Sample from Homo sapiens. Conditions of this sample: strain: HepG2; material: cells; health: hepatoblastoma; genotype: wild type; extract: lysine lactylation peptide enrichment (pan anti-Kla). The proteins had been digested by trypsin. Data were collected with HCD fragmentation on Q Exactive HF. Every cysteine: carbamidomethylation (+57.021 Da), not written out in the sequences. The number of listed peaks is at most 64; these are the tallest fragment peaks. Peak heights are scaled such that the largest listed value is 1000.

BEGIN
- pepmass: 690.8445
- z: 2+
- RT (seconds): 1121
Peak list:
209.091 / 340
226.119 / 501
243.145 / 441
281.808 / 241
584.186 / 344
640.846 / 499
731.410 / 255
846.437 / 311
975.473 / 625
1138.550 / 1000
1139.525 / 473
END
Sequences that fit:
1. NKYEDEINK[+72.0211]R	outside chance, 35%
Assignments: 731.410 [y5], 846.437 [y6], 975.473 [y7], 1138.550 [y8], 243.145 [b2], 226.119 [b2-NH3]